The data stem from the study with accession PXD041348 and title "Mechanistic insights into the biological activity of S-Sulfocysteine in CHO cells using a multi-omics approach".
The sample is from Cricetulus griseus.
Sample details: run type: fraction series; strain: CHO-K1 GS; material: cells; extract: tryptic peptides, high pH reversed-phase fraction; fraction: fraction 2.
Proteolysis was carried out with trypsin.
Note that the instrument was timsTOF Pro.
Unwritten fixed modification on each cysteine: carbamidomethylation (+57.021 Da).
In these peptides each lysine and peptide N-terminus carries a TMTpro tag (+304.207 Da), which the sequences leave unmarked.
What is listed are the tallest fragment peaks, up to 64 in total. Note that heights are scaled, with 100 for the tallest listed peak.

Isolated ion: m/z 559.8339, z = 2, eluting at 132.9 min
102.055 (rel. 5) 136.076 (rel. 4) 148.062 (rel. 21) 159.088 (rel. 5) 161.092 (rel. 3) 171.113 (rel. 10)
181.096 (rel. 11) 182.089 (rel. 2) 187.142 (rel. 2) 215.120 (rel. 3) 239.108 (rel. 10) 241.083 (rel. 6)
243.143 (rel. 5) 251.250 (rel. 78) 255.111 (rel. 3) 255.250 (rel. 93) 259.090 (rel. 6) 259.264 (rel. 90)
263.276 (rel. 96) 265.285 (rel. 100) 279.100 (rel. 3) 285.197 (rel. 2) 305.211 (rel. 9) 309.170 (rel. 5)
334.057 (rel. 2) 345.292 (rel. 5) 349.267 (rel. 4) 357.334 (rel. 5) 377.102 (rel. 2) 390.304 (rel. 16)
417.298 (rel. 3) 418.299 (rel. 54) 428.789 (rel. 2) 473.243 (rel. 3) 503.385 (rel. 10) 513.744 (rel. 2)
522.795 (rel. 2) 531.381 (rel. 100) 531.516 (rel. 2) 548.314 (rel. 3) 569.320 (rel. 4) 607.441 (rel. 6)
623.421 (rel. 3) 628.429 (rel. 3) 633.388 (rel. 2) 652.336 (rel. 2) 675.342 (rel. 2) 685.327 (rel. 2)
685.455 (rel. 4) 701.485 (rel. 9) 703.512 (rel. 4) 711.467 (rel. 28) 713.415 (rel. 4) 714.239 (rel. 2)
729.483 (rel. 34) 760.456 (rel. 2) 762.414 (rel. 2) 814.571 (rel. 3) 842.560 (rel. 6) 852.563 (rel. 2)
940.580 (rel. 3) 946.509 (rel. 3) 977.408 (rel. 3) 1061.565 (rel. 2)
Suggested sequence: IIPTLEE
Est. probability: 95%
Mods: only the fixed ones | Formula: C45[13C]7H88N8[15N]2O16 | Precursor mass error: -2.0 ppm | Intensity explained: 32% | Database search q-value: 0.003 | Stretches of unproven order: none
Ions assigned: immonium E (102.055), y1+ (148.062), y2-H2O+ (259.090), a1+ (390.304), b1+ (418.299), a2+ (503.385), b2+ (531.381), b3+ (628.429), a4+ (701.485), b4-H2O+ (711.467), b4+ (729.483), a5+ (814.571), b5+ (842.560)